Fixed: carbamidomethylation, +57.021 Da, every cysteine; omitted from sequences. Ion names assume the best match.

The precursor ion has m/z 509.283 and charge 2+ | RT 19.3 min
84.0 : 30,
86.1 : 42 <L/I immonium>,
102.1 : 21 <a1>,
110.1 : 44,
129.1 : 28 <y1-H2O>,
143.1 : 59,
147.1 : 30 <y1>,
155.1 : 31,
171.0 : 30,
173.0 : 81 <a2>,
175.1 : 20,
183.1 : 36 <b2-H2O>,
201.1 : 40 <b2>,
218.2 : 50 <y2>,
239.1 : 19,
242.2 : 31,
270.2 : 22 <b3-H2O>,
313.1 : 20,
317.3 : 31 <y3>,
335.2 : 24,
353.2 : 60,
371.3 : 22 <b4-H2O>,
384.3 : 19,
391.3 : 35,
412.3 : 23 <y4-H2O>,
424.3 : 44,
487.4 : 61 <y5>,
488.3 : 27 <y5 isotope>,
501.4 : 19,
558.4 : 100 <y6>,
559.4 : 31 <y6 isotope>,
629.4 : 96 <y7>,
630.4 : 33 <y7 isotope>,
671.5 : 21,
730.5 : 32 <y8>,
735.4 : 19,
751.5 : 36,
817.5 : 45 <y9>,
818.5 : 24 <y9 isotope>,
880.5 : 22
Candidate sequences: {"EASTAAGLVAK": 0.99}
Modified residues: none | Calculated mass: 1016.5502 Da | Share of listed intensity explained: 60% | Cleavages seen: 8 of 10 | Neutral mass: 1016.551 Da | Order taken from the database: E1-A2, G7-L8

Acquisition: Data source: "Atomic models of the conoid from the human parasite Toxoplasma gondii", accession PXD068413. This sample is of Toxoplasma gondii origin. Enzyme: trypsin. Run on Orbitrap Eclipse. Low-resolution MS/MS; allow 0.5 m/z on fragment masses.